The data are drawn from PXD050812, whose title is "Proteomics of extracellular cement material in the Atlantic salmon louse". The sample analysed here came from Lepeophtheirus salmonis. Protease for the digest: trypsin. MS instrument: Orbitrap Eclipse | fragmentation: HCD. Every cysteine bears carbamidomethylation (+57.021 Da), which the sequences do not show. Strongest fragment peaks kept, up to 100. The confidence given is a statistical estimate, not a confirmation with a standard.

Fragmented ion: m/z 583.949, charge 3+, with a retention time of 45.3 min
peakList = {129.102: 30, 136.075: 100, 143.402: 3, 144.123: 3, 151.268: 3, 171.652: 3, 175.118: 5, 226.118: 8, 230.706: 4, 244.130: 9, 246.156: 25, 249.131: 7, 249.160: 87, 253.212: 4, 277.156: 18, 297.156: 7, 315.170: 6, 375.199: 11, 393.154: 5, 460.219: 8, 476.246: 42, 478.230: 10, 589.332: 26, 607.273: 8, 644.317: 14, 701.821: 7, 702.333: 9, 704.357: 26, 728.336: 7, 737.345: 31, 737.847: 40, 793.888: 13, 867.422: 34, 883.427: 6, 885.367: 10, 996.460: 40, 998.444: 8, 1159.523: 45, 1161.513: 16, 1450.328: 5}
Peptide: YLADKYEYDITEAR (confidence 0.99)
Molecular formula: C79H116N18O27 | Backbone bonds with an ion: 13 of 13 | Precursor neutral mass: 1748.825 Da
Ion assignments: y1 (175.118), y2 (246.156), y3 (375.199), y4 (476.246), y5 (589.332), y6 (704.357), y7 (867.422), y8 (996.460), y9 (1159.523), y10++ (644.317), y11++ (701.821), y12++ (737.345), y13++ (793.888), b2 (277.156), b7 (883.427), b9 (1161.513), y12-H2O++ (728.336), a2 (249.160), int(DK) (244.130), int(ADKY) (478.230), imm. Y (136.075), y12++ isotope (737.847)